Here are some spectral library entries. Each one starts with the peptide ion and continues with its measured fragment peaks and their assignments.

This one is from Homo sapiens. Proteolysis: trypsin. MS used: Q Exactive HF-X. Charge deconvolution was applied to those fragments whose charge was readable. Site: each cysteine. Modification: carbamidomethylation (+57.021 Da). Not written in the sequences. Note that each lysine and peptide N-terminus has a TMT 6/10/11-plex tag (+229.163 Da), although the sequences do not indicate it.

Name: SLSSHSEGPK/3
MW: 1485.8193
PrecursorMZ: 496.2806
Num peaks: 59
110.07 25 imm H
112.09 2
116.07 1
158.09 5
173.15 1
175.12 9
225.10 1
230.17 14 tag ion
237.17 1 y2^2+
245.12 4
315.26 3
316.16 1
317.20 2 b1
333.19 6
343.25 4
371.21 2 b5^2+
376.28 5 y1
392.23 2
405.72 2 b6-H2O^2+
414.72 1 b6^2+
430.29 2 b2
444.30 2
464.77 1
473.33 6 y2
474.77 3
481.78 1
499.31 1 b3-H2O
513.32 1 y3-NH3
517.32 6 b3
530.29 3
530.35 8 y3
531.33 1
549.26 1
562.34 2
576.36 3 a4
586.34 5 b4-H2O
604.35 14 b4
632.38 2
650.31 5
659.39 2 y4
660.37 10
661.41 1
713.41 7
724.40 1
731.41 6
746.42 3 y5
747.43 3
763.39 2
811.43 2
818.45 2
819.43 1
829.44 3
834.43 3
836.43 11
837.44 15
974.55 6
992.56 100
1469.82 3
1487.83 1
Confidence in the match: 99%

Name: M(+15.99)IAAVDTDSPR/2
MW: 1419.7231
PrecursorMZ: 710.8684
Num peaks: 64
112.09 3 imm R-NH3
133.04 3
136.08 7
158.09 7 y1-NH3
175.12 22 y1
175.16 3
213.88 9
227.10 4
230.17 38 tag ion
255.15 13 y2-NH3
272.17 5 y2
284.12 3
285.21 3
301.24 4
313.21 6
329.24 5
341.19 3 y3-H2O
342.18 4 y3-NH3
343.75 4
358.23 4
359.20 34 y3
372.28 14
376.28 5
377.21 4 b1
381.10 4
395.20 15
399.11 8
426.29 5 b2-CH4SO
497.33 5 b3-CH4SO
560.29 7
568.37 7 b4-CH4SO
575.28 17 y5
621.30 10
667.44 5 b5-CH4SO
776.44 7
781.33 8
782.46 12 b6-CH4SO
860.58 3
910.37 3
931.45 5 y9
932.56 29
998.54 12 b8-CH4SO
1044.53 6 y10
1064.60 4
1092.60 4
1109.62 4
1127.57 4
1192.66 6
1198.46 13
1200.61 23
1220.66 7
1264.70 9
1300.67 5
1313.49 3
1321.70 4
1349.70 12
1356.73 100
1419.73 9
1420.83 38
1481.73 6
1509.73 8
1801.79 5
1955.88 6
1973.89 38
Confidence in the match: 99%

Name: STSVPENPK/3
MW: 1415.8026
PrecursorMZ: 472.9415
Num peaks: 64
101.07 2
102.05 4 imm E
110.07 69
112.09 3
115.09 2
136.08 2
138.07 3
156.08 3
158.09 4
173.13 2
175.09 5
175.12 19
176.16 2
183.11 3
199.11 8
223.16 10
227.10 10
230.17 49 tag ion
237.17 7 y2^2+
242.16 2
248.18 5
251.15 9
255.15 29
272.17 8
290.11 8
301.08 6
304.10 4
313.71 16
317.20 8 b1
322.13 4
330.27 3
341.14 7 int(PEN)
376.28 100 y1
386.26 4
401.24 4
418.25 5 b2
437.16 2
438.16 3
455.17 6
456.17 7
477.29 5 a3
487.27 8 b3-H2O
489.36 81
505.28 30 b3
514.32 2
543.29 3
553.32 10
576.36 12 a4
586.34 4 b4-H2O
587.37 5 y3
599.37 10
604.35 20 b4
614.37 2
626.42 8
627.42 45
642.36 4
663.37 10
727.38 2
811.49 6
829.50 2
830.45 2 b6
1088.60 3
1244.70 5
1259.80 3
Confidence in the match: 99%